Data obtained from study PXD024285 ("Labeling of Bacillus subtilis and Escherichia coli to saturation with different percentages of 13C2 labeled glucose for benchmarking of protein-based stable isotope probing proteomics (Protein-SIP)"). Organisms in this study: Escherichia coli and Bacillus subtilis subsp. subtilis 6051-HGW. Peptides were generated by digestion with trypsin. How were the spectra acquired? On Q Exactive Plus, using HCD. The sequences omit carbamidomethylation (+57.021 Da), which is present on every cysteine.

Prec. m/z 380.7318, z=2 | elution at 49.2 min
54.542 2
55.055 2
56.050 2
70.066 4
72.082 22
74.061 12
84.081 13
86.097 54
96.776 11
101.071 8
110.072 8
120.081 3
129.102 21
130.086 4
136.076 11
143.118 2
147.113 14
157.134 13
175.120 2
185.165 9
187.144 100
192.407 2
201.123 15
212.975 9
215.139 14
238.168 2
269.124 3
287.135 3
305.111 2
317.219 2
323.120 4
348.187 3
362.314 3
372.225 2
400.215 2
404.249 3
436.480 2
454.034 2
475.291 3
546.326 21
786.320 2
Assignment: TLAASGIK
Assignment confidence: 99%
Modified residues: none
Theoretical neutral mass: 759.4491 Da
Precursor error: -0.0 ppm
Intensity explained: 63%
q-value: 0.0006
Protein match: Enoyl-[acyl-carrier-protein] reductase [NADH] FabI (fabI, P0AEK5)
Residues: 194-201
Organism: Escherichia coli
Neutral mass: 759.449 Da
Residues whose order the peaks leave open: T1-L2, G6-I7
Assignments: a1 at 74.061; immonium K-NH3 at 84.081; immonium L/I at 86.097; y1-H2O at 129.102; y1-NH3 at 130.086; y1 at 147.113; a2 at 187.144; b2 at 215.139; int AASG at 287.135; y3 at 317.219; y4 at 404.249; y5 at 475.291; y6 at 546.326